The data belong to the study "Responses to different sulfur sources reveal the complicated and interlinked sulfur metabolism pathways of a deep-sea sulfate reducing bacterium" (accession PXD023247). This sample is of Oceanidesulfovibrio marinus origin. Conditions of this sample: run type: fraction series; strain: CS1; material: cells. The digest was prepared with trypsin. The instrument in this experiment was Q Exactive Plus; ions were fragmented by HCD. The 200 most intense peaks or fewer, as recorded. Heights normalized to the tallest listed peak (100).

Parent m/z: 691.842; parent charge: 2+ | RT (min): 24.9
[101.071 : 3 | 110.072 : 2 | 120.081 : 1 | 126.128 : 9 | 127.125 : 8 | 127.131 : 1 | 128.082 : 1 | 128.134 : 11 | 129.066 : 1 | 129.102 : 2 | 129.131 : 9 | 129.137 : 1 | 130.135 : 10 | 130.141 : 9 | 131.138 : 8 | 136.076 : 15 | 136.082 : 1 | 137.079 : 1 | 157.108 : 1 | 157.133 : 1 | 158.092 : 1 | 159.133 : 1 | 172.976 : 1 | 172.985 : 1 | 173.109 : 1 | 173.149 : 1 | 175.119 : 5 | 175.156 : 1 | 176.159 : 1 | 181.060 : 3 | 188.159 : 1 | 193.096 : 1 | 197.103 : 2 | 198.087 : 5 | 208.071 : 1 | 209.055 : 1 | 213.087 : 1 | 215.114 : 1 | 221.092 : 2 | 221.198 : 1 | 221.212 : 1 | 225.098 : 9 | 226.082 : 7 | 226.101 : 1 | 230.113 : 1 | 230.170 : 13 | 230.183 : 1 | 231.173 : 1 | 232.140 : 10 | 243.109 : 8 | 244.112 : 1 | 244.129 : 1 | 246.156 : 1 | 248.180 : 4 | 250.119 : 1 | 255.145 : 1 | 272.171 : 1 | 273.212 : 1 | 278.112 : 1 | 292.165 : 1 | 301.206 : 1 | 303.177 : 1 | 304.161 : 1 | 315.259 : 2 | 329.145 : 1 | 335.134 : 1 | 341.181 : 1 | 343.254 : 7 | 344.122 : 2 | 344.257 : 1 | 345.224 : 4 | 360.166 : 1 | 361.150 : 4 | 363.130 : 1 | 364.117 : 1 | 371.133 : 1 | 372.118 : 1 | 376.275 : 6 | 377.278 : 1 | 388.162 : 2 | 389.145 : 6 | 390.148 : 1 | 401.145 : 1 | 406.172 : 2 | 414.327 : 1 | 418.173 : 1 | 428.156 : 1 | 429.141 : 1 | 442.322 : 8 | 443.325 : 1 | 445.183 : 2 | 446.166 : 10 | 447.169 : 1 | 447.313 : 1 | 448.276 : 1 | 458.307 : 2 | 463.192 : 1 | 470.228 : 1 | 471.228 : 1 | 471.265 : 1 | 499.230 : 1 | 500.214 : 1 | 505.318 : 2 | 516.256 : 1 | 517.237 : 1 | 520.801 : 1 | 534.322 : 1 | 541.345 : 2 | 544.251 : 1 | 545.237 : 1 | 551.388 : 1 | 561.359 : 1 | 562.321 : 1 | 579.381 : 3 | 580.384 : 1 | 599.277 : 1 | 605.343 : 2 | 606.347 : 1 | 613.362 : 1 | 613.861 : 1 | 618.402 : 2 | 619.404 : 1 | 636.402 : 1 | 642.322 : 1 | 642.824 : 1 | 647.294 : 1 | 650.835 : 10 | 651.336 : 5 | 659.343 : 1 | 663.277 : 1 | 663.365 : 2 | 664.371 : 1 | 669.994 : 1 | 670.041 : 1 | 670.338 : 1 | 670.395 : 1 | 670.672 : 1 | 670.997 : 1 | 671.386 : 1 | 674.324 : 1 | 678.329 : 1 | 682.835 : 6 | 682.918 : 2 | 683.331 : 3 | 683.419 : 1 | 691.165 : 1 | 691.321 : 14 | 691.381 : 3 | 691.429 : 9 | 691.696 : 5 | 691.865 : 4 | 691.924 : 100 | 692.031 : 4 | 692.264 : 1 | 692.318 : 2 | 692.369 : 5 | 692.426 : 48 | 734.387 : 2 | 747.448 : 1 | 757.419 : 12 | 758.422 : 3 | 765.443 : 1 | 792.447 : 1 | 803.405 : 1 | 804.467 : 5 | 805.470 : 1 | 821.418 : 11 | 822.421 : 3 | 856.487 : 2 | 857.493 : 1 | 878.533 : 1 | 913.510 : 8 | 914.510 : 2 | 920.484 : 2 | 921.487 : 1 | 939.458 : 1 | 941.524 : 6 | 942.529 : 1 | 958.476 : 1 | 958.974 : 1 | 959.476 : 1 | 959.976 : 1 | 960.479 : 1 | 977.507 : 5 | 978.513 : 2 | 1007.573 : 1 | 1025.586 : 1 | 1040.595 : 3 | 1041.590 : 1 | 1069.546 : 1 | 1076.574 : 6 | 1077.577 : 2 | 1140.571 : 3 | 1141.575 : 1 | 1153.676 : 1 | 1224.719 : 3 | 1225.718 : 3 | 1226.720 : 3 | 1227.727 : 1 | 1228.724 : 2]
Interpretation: QNYGVSEM(ox)LIGR (confidence 99%)
PTMs: oxidation on M8; Chemical formula: C58H95N17O20S; Calculated monoisotopic mass: 1381.6660 Da; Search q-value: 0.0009; Taxon: Oceanidesulfovibrio marinus; Observed mass: 1381.669 Da; Order taken from the database: Q1-N2
Assigned peaks:
ion	m/z
a1	101.071
reporter	126.128
reporter	127.125
reporter	127.131
reporter	128.134
reporter	129.131
reporter	129.137
reporter	130.135
reporter	130.141
reporter	131.138
Imm-Y	136.076
Imm-Y 13C	137.079
y1-H2O	157.108
y1-NH3	158.092
y1	175.119
internal-YG-CO	193.096
a2	215.114
internal-YG	221.092
b2-H2O	225.098
b2-NH3	226.082
b2-H2O 13C	226.101
y2	232.140
b2	243.109
b2 13C	244.112
internal-GVS	244.129
internal-NY-CO	250.119
internal-NY	278.112
internal-NYG	335.134
y3	345.224
internal-SEM(ox)	364.117
b3-H2O	388.162
b3-NH3	389.145
b3-NH3 13C	390.148
b3	406.172
b4-H2O	445.183
b4-NH3	446.166
b4-NH3 13C	447.169
y4	458.307
b4	463.192
y5-CH4SO	541.345
b5-H2O	544.251
b5-NH3	545.237
y5	605.343
y5 13C	606.347
p-H2O^2+	682.835
p-H2O^2+ 13C	683.331
y6	734.387
y7-CH4SO	757.419
y7-CH4SO 13C	758.422
y7-H2O	803.405
y7	821.418
y7 13C	822.421
y8-CH4SO	856.487
y8-CH4SO 13C	857.493
y9-CH4SO	913.510
y9-CH4SO 13C	914.510
y8	920.484
y8 13C	921.487
y9	977.507
y9 13C	978.513
y10-CH4SO	1076.574
y10-CH4SO 13C	1077.577
y10	1140.571
y10 13C	1141.575